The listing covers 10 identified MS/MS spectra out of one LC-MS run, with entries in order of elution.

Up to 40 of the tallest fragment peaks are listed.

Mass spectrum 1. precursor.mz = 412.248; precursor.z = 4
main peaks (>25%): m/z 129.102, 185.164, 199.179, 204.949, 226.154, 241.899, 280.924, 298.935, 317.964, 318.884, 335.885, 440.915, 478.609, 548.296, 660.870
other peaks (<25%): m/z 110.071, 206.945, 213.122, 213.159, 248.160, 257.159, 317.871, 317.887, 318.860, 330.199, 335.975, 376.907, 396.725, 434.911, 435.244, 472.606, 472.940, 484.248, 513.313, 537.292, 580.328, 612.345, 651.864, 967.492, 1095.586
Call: VLLPKKTESHHKTK
Probability: 99%
PTMs: none
Molecular formula: C74H128N22O20
Calculated mass: 1644.9675 Da
Explained intensity: 43%
Source protein: Histone H2A type 1-J (H2AC14, Q99878)
Annotation:
110.071	imm(H)
129.102	y1-H2O
185.164	a2
213.159	b2
248.160	y2
257.159	y4^2
440.915	y11^3
478.609	y12^3
484.248	y8^2
513.313	y4
548.296	y9^2
612.345	y10^2
651.864	y11-H2O^2
660.870	y11^2
967.492	y8
1095.586	y9

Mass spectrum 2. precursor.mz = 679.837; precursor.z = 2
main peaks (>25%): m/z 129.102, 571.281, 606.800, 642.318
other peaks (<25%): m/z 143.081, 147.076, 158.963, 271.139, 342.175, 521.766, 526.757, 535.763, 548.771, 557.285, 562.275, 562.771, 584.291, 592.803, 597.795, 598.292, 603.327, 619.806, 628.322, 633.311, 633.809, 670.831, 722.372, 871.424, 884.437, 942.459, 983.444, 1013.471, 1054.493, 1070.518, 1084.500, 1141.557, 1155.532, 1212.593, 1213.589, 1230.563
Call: KTNMKHMAGAAAAG
Probability: 99%
PTMs: none
Molecular formula: C55H95N19O17S2
Calculated mass: 1357.6595 Da
Explained intensity: 71%
Source protein: Major prion protein (PRNP, P04156)
Annotation:
143.081	internal AA
147.076	y2
271.139	y4-H2O
526.757	b10-H2O^2
535.763	b10^2
562.275	b11-H2O^2
562.771	b11-NH3^2
571.281	b11^2
597.795	b12-H2O^2
598.292	b12-NH3^2
603.327	b5
606.800	b12^2
633.311	b13-H2O^2
633.809	b13-NH3^2
642.318	b13^2
670.831	precursor-H2O^2
722.372	b6-H2O
871.424	b7
884.437	y10
942.459	b8
1070.518	b10
1141.557	b11
1212.593	b12
1213.589	b12 M+1
1230.563	y13

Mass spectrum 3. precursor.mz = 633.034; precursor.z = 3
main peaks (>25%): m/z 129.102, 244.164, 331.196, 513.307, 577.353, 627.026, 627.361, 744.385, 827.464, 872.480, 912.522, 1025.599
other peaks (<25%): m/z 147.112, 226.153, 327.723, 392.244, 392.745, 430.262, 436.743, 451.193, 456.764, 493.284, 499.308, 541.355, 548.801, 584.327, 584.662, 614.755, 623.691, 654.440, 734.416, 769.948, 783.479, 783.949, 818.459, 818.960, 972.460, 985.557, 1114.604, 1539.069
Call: RKKQIEELKGQEVSPK
Probability: 99%
PTMs: none
Molecular formula: C82H145N25O26
Calculated mass: 1896.0793 Da
Explained intensity: 90%
Source protein: Ubiquitin carboxyl-terminal hydrolase isozyme L1 (UCHL1, P09936)
Annotation:
129.102	y1-H2O
147.112	y1
226.153	y2-H2O
244.164	y2
327.723	b5^2
331.196	y3
392.244	b6^2
430.262	y4
436.743	y8^2
456.764	b7^2
493.284	y9^2
513.307	b8^2
541.355	b4
548.801	y10-H2O^2
577.353	b9^2
627.026	precursor-H2O^3
627.361	precursor-NH3^3
654.440	b5
734.416	b12^2
744.385	y7
783.479	b6
783.949	b13^2
818.459	b14-H2O^2
818.960	b14-H2O^2 M+1
827.464	b14^2
872.480	y8
912.522	b7
985.557	y9
1025.599	b8
1114.604	y10

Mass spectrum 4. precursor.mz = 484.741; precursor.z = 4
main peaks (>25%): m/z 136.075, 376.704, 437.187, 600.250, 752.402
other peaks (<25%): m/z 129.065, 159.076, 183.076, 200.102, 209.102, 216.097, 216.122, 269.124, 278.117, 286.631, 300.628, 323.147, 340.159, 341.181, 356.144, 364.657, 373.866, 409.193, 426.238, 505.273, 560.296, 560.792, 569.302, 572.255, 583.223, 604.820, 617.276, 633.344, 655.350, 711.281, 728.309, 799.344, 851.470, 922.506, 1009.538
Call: AHNNYQAQSAVPLRHET
Probability: 99%
PTMs: none
Molecular formula: C82H126N28O27
Calculated mass: 1934.9347 Da
Explained intensity: 87%
Source protein: Alkaline phosphatase, tissue-nonspecific isozyme (ALPL, P05186)
Annotation:
136.075	imm(Y)
159.076	internal SA
200.102	internal QA
209.102	b2
216.097	internal QS
278.117	internal NY
300.628	b5^2
323.147	b3
356.144	b6-NH3^2
364.657	b6^2
376.704	y6^2
409.193	a4
426.238	y7^2
437.187	b4
505.273	y9^2
560.296	y10-H2O^2
560.792	y10-NH3^2
569.302	y10^2
572.255	a5
583.223	b5-NH3
600.250	b5
604.820	y11^2
633.344	internal PLRHE
655.350	y5
711.281	b6-NH3
728.309	b6
752.402	y6
799.344	b7
851.470	y7
922.506	y8
1009.538	y9

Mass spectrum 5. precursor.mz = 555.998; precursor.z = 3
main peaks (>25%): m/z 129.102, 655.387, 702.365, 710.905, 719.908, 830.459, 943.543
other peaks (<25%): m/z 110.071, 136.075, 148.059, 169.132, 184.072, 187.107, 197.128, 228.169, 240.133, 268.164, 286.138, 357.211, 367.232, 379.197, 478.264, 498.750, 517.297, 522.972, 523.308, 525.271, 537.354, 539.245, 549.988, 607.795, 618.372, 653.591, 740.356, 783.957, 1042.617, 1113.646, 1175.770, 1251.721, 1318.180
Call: VKEPVAVLKANRVWG
Probability: 99%
PTMs: none
Molecular formula: C77H128N22O19
Calculated mass: 1664.9726 Da
Explained intensity: 60%
Source protein: Beta-hexosaminidase subunit beta (HEXB, P07686)
Annotation:
169.132	internal PV-CO
197.128	internal PV
228.169	b2
268.164	b5-H2O^2
357.211	b3
367.232	internal PVAV
522.972	y14^3
523.308	y14^3 M+1
549.988	precursor-H2O^3
655.387	y12^2
702.365	y6
710.905	y13-H2O^2
719.908	y13^2
783.957	y14^2
830.459	y7
943.543	y8
1042.617	y9
1113.646	y10

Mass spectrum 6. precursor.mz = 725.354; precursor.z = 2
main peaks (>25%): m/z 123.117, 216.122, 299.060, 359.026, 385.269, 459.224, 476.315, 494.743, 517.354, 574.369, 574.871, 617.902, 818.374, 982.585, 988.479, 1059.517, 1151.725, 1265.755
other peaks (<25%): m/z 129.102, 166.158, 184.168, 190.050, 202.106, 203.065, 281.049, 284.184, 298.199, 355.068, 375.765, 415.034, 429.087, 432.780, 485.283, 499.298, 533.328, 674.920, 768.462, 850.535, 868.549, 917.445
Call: ASGRAYPDVAALSDG
Probability: 90%
PTMs: none
Molecular formula: C61H96N18O23
Calculated mass: 1448.6896 Da
Explained intensity: 17%
Source protein: Tripeptidyl-peptidase 1 (TPP1, O14773)
Annotation:
459.224	b9^2
494.743	b10^2
818.374	b8
917.445	b9
988.479	b10
1059.517	b11

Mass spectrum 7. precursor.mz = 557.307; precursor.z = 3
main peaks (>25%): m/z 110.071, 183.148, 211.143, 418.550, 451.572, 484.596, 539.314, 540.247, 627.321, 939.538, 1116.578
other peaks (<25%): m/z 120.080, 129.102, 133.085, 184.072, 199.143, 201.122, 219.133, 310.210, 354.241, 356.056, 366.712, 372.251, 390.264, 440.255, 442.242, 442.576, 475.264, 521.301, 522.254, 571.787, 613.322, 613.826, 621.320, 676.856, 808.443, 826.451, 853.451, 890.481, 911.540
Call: PLVWVHASPEHVVVT
Probability: 99%
PTMs: none
Molecular formula: C79H120N20O20
Calculated mass: 1668.8988 Da
Explained intensity: 31%
Source protein: Inter-alpha-trypsin inhibitor heavy chain H4 (ITIH4, Q14624)
Annotation:
110.071	imm(H)
183.148	a2
201.122	y2-H2O
211.143	b2
219.133	y2
310.210	b3
366.712	b6^2
627.321	b11^2
676.856	b12^2
890.481	b8
1116.578	b10

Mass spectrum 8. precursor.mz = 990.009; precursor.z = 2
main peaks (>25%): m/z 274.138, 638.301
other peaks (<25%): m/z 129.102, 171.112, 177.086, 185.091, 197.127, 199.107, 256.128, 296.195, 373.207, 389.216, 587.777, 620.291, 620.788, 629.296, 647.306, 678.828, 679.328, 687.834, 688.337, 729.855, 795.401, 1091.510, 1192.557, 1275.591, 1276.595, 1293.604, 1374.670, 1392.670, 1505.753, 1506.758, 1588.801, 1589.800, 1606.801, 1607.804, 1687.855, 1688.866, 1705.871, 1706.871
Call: KPYPNNFETTTVITVPTG
Probability: 99%
PTMs: none
Molecular formula: C90H139N21O29
Calculated mass: 1978.0048 Da
Explained intensity: 78%
Source protein: Complement C1r subcomponent (C1R, P00736)
Annotation:
171.112	internal PT-CO
177.086	y2
197.127	internal VP
199.107	internal PT
256.128	y3-H2O
274.138	y3
373.207	y4
389.216	b3
587.777	b10-H2O^2
638.301	b11-H2O^2
647.306	b11^2
687.834	b12-H2O^2
688.337	b12-H2O^2 M+1
1091.510	b9
1192.557	b10
1275.591	b11-H2O
1276.595	b11-H2O M+1
1293.604	b11
1374.670	b12-H2O
1392.670	b12
1505.753	b13
1588.801	b14-H2O
1589.800	b14-H2O M+1
1606.801	b14
1687.855	b15-H2O
1688.866	b15-H2O M+1
1705.871	b15
1706.871	b15 M+1

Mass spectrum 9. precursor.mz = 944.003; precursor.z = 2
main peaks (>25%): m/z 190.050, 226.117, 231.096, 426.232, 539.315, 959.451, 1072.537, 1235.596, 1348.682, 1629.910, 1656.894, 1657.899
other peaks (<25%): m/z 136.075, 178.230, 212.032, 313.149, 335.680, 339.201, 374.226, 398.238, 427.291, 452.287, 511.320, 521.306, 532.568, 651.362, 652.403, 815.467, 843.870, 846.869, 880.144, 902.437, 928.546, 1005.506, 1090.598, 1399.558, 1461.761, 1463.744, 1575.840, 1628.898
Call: SPQLLIYLGSNRASGVPD
Probability: 90%
PTMs: none
Molecular formula: C83H135N23O27
Calculated mass: 1885.9898 Da
Explained intensity: 78%
Source protein: Immunoglobulin kappa variable 2D-28 (IGKV2D-28, P01615)
Annotation:
136.075	imm(Y)
226.117	internal PQ
231.096	y2
313.149	b3
339.201	internal PQL
398.238	a4
426.232	b4
452.287	internal PQLL
511.320	a5
521.306	b5-H2O
539.315	b5
652.403	b6
815.467	b7
902.437	y9
928.546	b8
959.451	y10
1072.537	y11
1235.596	y12
1348.682	y13
1461.761	y14
1628.898	a16
1629.910	a16 M+1
1656.894	b16
1657.899	b16 M+1

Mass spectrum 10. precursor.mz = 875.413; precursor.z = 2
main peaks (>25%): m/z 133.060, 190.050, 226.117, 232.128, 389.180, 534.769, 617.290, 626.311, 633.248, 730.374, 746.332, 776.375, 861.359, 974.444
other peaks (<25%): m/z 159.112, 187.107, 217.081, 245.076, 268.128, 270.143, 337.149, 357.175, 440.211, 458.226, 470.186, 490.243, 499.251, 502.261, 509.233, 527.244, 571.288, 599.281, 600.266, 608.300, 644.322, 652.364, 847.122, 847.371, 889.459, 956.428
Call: DEPQYLDLPSTATSVN
Probability: 99%
PTMs: none
Molecular formula: C75H116N18O30
Calculated mass: 1748.8105 Da
Explained intensity: 56%
Source protein: Fibronectin (FN1, P02751)
Annotation:
133.060	y1
217.081	a2
232.128	y2
245.076	b2
357.175	internal PSTA
389.180	internal PQY
458.226	internal PSTAT
470.186	b4
502.261	internal PQYL
617.290	internal PQYLD
633.248	b5
730.374	internal PQYLDL
746.332	b6
776.375	y8
861.359	b7
889.459	y9
956.428	b8-H2O
974.444	b8

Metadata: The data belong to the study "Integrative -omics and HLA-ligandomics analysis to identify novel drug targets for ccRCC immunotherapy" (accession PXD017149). The sample originates from Homo sapiens. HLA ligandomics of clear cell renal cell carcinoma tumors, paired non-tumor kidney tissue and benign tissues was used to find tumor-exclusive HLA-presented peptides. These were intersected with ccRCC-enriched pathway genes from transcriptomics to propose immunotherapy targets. Experimental condition: material: tumor tissue; clinical group: clear cell renal cell carcinoma; extract: HLA class II peptides (Tü39 and L243 immunoprecipitation). A protease was not used on the sample before the peptides were measured. Fragment spectra were generated by HCD and measured on LTQ Orbitrap.